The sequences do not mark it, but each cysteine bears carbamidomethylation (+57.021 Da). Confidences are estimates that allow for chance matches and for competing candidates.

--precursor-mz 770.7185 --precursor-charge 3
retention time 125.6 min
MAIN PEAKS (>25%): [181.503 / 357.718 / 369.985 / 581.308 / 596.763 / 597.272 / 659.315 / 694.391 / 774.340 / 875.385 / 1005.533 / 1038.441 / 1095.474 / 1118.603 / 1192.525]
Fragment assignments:
mz,ion
659.315,y5
774.340,y6 +D
875.385,y7 +T
1038.441,y8 +Y
1095.474,y9 +G
1192.525,y10 +P
596.763,y10++
581.308,b6
694.391,b7 +L
1005.533,b10 +PVD
1118.603,b11 +I
Assignment: SAATLHLPVDIPGYTDFYSSR
ID confidence: 90%
Elemental formula: C105H156N26O33
Backbone bonds with an ion: 9 of 20
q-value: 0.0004
Protein match: fumarylacetoacetase (fahA, Q1LF36)
Order not fixed by the main ion series: S1-H6, P8-D10, F17-R21

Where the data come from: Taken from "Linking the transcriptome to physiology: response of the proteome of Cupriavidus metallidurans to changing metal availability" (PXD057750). Organism of origin: Cupriavidus metallidurans CH34. Conditions of this sample: medium: Tris-buffered mineral salt medium with sodium gluconate. Proteins were subjected to digestion with trypsin. Fragment spectra were generated by HCD and measured on Orbitrap Exploris 480.